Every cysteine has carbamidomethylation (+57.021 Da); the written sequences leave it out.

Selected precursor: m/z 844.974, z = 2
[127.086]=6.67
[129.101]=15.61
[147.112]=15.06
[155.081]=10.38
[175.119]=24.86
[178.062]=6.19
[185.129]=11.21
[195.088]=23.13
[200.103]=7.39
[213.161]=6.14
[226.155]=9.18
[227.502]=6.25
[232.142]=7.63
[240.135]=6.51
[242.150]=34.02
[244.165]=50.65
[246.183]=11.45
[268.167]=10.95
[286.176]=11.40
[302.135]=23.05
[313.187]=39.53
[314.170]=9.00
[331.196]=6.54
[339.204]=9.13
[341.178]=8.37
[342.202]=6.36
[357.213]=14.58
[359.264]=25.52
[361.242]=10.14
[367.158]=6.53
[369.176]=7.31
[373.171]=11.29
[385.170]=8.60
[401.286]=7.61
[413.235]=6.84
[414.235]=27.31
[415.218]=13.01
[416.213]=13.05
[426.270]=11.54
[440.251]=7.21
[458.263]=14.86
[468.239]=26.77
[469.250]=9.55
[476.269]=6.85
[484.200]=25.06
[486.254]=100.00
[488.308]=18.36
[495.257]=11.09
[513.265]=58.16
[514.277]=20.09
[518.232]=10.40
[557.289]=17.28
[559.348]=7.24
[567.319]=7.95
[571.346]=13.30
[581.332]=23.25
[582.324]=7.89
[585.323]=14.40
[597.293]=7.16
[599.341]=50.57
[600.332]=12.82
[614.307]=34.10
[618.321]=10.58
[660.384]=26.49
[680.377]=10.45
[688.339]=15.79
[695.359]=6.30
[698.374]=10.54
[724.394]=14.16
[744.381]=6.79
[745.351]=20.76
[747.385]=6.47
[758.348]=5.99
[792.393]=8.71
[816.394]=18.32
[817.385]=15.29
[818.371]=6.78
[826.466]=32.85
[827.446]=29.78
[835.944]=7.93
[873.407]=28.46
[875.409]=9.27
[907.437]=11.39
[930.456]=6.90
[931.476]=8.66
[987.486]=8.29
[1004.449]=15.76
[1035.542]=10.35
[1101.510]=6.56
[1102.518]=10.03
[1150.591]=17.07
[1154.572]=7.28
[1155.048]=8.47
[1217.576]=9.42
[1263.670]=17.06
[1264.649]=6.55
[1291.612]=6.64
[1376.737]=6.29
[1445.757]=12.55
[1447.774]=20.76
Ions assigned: y1 +K at 147.112, y2 +P at 244.165, y6 at 744.381, y7 +Y at 907.437, y8 +K at 1035.542, y10 +LD at 1263.670, y11 +L at 1376.737, y12 +A at 1447.774, y12^2+ at 724.394, b2 +IQ at 242.150, b3 +A at 313.187, b4 +L at 426.270, b12 at 1445.757, y1-H2O at 129.101, y2-H2O at 226.155, precursor-H2O^2+ at 835.944
Putative peptide: IQALLDKYNEEKPK [fairly high, 90%]
Modified residues: none
Molecular formula: C76H125N19O24
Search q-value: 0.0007
From protein: Catalase (CAT, P00432)
Location: 493-506
Neutral mass: 1687.933 Da

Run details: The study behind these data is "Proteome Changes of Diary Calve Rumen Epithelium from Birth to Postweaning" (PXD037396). Origin (species): Bos taurus. The study follows how the rumen epithelium of dairy calves changes in protein make-up from birth to after weaning. Male Holstein calves were sampled at day 0, 30, 60 and 90 of age, five per age. Their rumen epithelium was profiled by label-free shotgun proteomics. Sample conditions: strain: Holstein; material: rumen epithelium. For digestion, trypsin was used. MS/MS on Q Exactive HF, fragmentation by HCD.